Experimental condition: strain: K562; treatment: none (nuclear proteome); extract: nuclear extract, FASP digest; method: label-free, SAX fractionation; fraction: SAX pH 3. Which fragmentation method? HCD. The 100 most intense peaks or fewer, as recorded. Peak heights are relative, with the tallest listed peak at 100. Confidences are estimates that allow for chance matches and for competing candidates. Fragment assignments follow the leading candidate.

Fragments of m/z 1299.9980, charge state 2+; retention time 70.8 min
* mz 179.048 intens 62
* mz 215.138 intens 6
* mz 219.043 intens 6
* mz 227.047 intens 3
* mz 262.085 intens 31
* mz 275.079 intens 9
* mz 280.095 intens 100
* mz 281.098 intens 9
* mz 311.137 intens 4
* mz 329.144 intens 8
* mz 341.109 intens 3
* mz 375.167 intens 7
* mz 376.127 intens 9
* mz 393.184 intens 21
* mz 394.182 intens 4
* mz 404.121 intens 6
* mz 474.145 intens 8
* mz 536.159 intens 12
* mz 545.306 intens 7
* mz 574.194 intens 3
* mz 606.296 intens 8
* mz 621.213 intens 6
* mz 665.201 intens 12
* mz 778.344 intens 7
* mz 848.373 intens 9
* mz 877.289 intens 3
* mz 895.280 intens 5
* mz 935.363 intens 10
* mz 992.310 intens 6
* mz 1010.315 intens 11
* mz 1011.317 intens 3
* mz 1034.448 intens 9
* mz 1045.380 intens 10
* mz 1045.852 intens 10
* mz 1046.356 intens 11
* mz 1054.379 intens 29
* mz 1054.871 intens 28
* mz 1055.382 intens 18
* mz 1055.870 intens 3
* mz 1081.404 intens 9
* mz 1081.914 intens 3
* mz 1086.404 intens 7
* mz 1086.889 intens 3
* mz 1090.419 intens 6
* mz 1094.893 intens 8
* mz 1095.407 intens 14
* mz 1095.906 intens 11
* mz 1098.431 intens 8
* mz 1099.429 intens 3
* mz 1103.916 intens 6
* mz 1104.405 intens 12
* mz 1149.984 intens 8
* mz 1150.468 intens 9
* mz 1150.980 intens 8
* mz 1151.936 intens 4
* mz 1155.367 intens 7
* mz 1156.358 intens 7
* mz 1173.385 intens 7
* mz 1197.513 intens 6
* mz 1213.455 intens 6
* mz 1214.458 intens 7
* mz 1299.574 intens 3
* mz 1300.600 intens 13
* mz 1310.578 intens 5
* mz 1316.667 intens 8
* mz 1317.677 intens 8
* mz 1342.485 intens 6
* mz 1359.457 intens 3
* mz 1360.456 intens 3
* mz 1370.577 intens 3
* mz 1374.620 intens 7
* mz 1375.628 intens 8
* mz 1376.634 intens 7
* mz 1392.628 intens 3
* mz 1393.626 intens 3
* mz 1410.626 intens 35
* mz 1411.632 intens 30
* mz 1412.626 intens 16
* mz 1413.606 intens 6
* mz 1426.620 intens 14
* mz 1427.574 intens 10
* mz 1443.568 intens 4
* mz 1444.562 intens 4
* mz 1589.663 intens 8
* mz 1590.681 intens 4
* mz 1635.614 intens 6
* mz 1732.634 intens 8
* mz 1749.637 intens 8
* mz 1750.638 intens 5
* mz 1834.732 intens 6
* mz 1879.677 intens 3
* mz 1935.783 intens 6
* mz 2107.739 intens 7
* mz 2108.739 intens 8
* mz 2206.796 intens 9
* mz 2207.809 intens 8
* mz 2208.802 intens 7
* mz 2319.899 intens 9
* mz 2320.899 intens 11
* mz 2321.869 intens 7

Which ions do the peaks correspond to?
ion	m/z
y1	179.048
y2	280.095
y3	393.184
y12	1426.620
y13	1589.663
b2	262.085
b3	376.127
b4	536.159
b5	665.201
b7	895.280
b8	1010.315
b9	1173.385
b11	1359.457
b14	1749.637
b17	2107.739
b17^2	1054.379
b18	2206.796
b18^2	1103.916
b19	2319.899
y3-H2O	375.167
b7-H2O	877.289
b8-H2O	992.310
b9-H2O	1155.367
b9-NH3	1156.358
b14-NH3	1732.634
b17-H2O^2	1045.380
b17-NH3^2	1045.852
b18-H2O^2	1094.893
b18-NH3^2	1095.407
b19-NH3^2	1151.936
internal IT	215.138
internal C(+57.02)N	275.079
internal NDV	329.144
internal NC(+57.02)E	404.121
internal DEND	474.145
y2 13C	281.098
b8 13C	1011.317
b17-NH3^2 13C	1046.356
b18-NH3^2 13C	1095.906
b11 13C	1360.456
b14 13C	1750.638
b17 13C	2108.739
b18 13C	2207.809
b18 13C2	2208.802
b19 13C	2320.899

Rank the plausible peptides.
TC(+57.02)NC(+57.02)ETEDYGEKFDENDVITC(+57.02) (prob. 98%)